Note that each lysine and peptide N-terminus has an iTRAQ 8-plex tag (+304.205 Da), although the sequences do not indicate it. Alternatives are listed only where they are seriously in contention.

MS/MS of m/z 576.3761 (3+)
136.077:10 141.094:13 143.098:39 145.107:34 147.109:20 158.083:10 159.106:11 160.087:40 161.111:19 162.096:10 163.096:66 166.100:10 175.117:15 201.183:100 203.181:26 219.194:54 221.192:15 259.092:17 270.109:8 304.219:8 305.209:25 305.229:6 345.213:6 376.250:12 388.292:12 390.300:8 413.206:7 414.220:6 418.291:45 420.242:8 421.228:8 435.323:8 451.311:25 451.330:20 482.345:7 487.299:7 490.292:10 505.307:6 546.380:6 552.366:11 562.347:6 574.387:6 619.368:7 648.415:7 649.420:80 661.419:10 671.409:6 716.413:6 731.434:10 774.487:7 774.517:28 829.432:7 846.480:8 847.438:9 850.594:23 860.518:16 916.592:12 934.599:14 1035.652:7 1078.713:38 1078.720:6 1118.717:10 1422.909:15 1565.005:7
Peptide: IKLDPTK
Estimated probability: 0.99
Competing matches: none
Elemental formula: C58[13C]21H139N18[15N]3O20 | Error: -3.2 ppm | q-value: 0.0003 | Protein: NDP-sugar synthase (TEU_08870, A0A097QVD8) | Location: 365-371
Peak assignments: 451.311 is y1 | 552.366 is y2 | 649.420 is y3 | 418.291 is b1 | 850.594 is b2 | 482.345 is b3^2+ | 1078.713 is b4 | 860.518 is y5-17 | 390.300 is a1 | 661.419 is int(KLD)

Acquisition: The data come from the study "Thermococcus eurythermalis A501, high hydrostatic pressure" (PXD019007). The origin of the sample is Thermococcus eurythermalis. Conditions of this sample: strain: A501; material: cells; medium: Thermococcales rich medium; genome: CP008887-CP008888. The proteins had been digested by trypsin. Acquisition instrument: TripleTOF 5600.